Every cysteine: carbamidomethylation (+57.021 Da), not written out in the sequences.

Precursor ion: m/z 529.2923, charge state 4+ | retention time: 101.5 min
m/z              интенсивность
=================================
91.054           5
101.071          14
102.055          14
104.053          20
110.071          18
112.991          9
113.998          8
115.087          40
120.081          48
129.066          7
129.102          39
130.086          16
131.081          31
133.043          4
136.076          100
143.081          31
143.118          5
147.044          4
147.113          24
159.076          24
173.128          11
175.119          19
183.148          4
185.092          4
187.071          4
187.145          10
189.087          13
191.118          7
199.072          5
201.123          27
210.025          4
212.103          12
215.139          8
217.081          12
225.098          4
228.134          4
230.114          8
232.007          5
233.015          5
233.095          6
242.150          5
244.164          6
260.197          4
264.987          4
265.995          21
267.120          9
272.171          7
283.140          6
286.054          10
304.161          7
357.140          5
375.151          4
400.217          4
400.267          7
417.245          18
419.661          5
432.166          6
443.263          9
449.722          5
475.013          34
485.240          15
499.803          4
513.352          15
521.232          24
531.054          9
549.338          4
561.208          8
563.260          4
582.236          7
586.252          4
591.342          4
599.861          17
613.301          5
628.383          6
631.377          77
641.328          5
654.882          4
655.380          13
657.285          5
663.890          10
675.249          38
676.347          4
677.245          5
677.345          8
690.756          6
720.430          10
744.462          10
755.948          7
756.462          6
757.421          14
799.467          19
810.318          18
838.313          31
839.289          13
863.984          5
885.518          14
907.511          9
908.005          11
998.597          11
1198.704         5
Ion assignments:
mz,ion
115.087,a2
129.102,y1-H2O
143.081,b2
147.113,y1
799.467,y14^2
599.861,y10^2
130.086,y1-NH3
513.352,y4
885.518,y7
102.055,imm E
101.071,imm Q
757.421,y6
655.380,y11-NH3^2
212.103,b3-H2O
998.597,y8
908.005,y16^2 iso1
663.890,y11^2
720.430,y12^2
907.511,y16^2
443.263,y7^2
230.114,b3
400.267,y3
755.948,y13^2
628.383,y5
283.140,b4-H2O
657.285,b8-H2O
863.984,y15^2
1198.704,y10
654.882,y11-H2O^2
591.342,y10-NH3^2
549.338,y9^2
375.151,internal-SASE
586.252,b7-H2O
499.803,y8^2
400.217,internal-SALQ
Likeliest peptide: AASASESALQTVIKEDLPRK
Estimated probability: 99%
Alternative assignments: none in contention
Elemental formula: C90H156N26O32
Precursor error: +1.0 ppm
Matched intensity: 32%
Protein: Laminin subunit alpha-3 (LAMA3, Q16787)
Neutral mass: 2113.140 Da
Residues the ladder does not order: P18-R19

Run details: The sample was taken from Homo sapiens. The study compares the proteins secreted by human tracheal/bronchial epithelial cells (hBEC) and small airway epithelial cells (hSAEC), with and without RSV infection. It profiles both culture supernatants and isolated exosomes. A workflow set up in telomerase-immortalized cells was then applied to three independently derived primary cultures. The sample was digested using trypsin. Peptide fragmentation: HCD.